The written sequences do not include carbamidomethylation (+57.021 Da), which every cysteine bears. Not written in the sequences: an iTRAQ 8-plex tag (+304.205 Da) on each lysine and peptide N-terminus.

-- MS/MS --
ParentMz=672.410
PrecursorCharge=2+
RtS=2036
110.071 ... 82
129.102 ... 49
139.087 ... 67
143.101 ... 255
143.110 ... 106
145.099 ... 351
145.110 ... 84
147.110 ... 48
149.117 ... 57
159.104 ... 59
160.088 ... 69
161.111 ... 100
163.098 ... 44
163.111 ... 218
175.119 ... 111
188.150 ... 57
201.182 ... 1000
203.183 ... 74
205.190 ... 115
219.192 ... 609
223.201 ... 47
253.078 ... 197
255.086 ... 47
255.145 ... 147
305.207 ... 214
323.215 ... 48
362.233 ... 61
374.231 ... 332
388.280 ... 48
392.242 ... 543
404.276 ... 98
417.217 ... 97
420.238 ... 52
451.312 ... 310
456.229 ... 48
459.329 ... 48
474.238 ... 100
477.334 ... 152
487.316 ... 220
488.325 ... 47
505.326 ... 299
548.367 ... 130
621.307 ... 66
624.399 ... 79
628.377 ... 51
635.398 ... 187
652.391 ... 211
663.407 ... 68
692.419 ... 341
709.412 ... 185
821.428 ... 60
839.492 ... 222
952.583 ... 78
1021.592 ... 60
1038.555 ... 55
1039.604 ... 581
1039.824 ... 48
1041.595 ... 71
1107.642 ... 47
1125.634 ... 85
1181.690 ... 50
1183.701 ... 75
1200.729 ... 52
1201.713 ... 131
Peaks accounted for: 392.242 [b1] | 451.312 [y1] | 477.334 [a2] | 487.316 [b2-H2O] | 505.326 [b2] | 624.399 [a3] | 635.398 [y3] | 652.391 [b3] | 663.407 [parent-H2O 2+] | 692.419 [y4] | 709.412 [b4] | 839.492 [y5]
Best hit: SIFGPSK
Confidence: high
Intensity explained: 29%
Cleavages seen: 5 of 6
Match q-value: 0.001
Residues whose order the peaks leave open: P5-S6

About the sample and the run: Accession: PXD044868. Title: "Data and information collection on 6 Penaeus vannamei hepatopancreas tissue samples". The biological source of the sample is Penaeus vannamei. Sample conditions: material: hepatopancreas; treatment: white spot syndrome virus infection; time: 12 h post infection. The proteins underwent trypsin digestion. Instrument used: Q Exactive HF.